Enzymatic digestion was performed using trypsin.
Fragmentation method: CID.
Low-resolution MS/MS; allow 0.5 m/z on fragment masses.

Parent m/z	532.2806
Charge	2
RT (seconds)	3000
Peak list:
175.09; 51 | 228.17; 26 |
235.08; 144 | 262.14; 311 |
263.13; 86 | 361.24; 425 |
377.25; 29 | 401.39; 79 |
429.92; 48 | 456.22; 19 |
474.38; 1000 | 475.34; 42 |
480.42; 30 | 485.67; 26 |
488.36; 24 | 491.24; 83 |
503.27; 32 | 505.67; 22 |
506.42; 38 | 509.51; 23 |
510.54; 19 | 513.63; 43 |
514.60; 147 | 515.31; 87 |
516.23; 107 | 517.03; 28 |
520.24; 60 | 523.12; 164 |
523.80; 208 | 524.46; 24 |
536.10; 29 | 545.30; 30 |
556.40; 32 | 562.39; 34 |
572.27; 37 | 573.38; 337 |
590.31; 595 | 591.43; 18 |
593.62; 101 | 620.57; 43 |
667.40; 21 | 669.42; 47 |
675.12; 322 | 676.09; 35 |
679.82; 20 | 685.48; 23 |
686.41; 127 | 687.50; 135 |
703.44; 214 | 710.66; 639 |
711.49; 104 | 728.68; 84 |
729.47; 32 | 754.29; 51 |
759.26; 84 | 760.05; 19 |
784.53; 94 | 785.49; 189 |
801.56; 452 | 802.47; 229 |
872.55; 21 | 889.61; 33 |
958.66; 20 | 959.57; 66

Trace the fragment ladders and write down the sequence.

Taking the precursor at m/z 532.2806 with its charge of 2+, we get a neutral mass of 1062.547 Da.

y series read C-terminus first; origin at water plus a proton (19.018):
y1 175.09: +156.07 = R
y2 262.14: +87.05 = S
y3 361.24: +99.10 = V
y4 474.38: +113.14 = L/I
y5 573.38: +99.00 = V
y6 687.50: +114.12 = N
y7 801.56: +114.06 = N
Remainder from the last y ion to MH+: 261.99 = perhaps D + F, or D + M(+15.99), or M + M, or V + Y (order unknown)

We read the b series from the N-terminus, starting from a proton (1.007):
b2 263.13: +262.12 = perhaps D + F, or D + M(+15.99), or M + M, or V + Y (order unknown)
b3 377.25: +114.12 = N
b4 491.24: +113.99 = N
b5 590.31: +99.07 = V
b6 703.44: +113.13 = L/I
b7 802.47: +99.03 = V
b8 889.61: +87.14 = S
Last b -> MH+ - H2O (whole peptide): 155.93 = R

Result: (262.12 Da)NNVLVSR, incomplete where a mass is shown. I and L are not distinguished.

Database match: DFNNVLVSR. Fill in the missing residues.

DF weighs 262.095, for the gap of 262.12.
Calculated mass 1062.546 Da; observed 1062.547 Da.

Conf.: 0.99
Ions assigned: {"y4": 474.38, "b5": 590.31, "y7": 801.56, "y3": 361.24, "y5": 573.38, "y2": 262.14, "b7": 802.47, "b6": 703.44, "b7-NH3": 785.49, "prec-H2O^2": 523.12, "a2": 235.08, "y6": 687.50, "b6-NH3": 686.41, "b7-H2O or y7-NH3": 784.53, "b2": 263.13, "b4": 491.24, "y7^2": 401.39, "y1": 175.09, "y6-H2O": 669.42, "y4 isotope": 475.34, "b5-H2O": 572.27, "b8": 889.61, "y5-NH3": 556.40, "b3": 377.25, "b6-H2O": 685.48, "b8-NH3": 872.55, "b5 isotope": 591.43}